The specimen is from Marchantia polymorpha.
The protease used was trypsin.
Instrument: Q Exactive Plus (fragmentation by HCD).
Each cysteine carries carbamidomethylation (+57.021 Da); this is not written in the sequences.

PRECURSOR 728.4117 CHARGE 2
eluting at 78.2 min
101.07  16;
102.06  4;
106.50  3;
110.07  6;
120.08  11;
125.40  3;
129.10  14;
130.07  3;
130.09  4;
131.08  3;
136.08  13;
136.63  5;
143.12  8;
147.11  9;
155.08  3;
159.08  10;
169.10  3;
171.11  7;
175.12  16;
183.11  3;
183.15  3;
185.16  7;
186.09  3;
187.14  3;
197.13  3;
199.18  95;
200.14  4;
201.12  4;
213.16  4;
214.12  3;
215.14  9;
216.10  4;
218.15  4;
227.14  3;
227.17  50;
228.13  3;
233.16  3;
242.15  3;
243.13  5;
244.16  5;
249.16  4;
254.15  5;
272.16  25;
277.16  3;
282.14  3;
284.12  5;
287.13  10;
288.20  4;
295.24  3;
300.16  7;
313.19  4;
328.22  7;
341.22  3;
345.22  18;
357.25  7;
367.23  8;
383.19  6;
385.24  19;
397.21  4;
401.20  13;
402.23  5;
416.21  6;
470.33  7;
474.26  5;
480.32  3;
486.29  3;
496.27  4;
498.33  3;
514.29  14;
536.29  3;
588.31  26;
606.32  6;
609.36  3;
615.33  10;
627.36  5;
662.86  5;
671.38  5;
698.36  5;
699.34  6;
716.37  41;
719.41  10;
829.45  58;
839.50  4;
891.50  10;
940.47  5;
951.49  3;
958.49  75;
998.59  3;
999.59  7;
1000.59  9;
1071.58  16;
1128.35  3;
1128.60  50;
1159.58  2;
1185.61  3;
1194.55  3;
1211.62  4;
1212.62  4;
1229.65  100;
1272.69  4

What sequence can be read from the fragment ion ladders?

The precursor has m/z 728.4117 and charge 2+, which gives a neutral mass of 1454.809 Da.

y series, C-terminal end first, starting from the mass of water plus a proton (19.018):
y1 175.12: +156.10 = R
y2 288.20: +113.08 = L/I
y3 345.22: +57.02 = G
y4 474.26: +129.04 = E
y5 588.31: +114.05 = N
y6 716.37: +128.06 = Q
y7 829.45: +113.08 = L/I
y8 958.49: +129.04 = E
y9 1071.58: +113.09 = L/I
y10 1128.60: +57.02 = G
y11 1229.65: +101.05 = T
Subtract the last y ion from the whole peptide (MH+): 226.17 = perhaps L/I + L/I

b-ion series, N-terminus onward, starting at 1.007 (a proton):
b2 227.17: +226.16 = perhaps L/I + L/I
b3 328.22: +101.05 = T
b4 385.24: +57.02 = G
b5 498.33: +113.09 = L/I
b6 627.36: +129.03 = E

That gives [226.16]TGLELQNEGLR; these steps do not settle the rest. L stands for leucine or isoleucine, which have the same mass.

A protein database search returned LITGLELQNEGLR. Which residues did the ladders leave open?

LI accounts for the 226.16 gap (calc. 226.168).
Peptide mass: 1454.809 Da (calculated).

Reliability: 99%
Explained peaks:
- y11, 1229.65
- a2, 199.18
- y8, 958.49
- y7, 829.45
- b2, 227.17
- y10, 1128.60
- y6, 716.37
- y5, 588.31
- int. ITG, 272.16
- b4, 385.24
- y3, 345.22
- y1, 175.12
- y9, 1071.58
- imm(Q), 101.07
- int. TGLE, 401.20
- p-18^2, 719.41
- int. TG, 159.08
- y11^2, 615.33
- int. IT, 215.14
- b4-18, 367.23
- int. GL-28, 143.12
- b3, 328.22
- int. GLE, 300.16
- int. GL, 171.11
- a5, 470.33
- a4, 357.25
- y6-17, 699.34
- y11-18^2, 606.32
- y4, 474.26
- b6, 627.36
- y6-18, 698.36
- int. ITG-18, 254.15
- y12-18^2, 662.86
- int. LE, 243.13
- imm(E), 102.06
- y11-17, 1212.62
- y2, 288.20
- b5, 498.33
- y9^2, 536.29
- int. GLE-18, 282.14
- int. LQ, 242.15
- int. IT-18, 197.13
- b6-18, 609.36
- int. IT-28, 187.14
- int. TG-28, 131.08
- b5-18, 480.32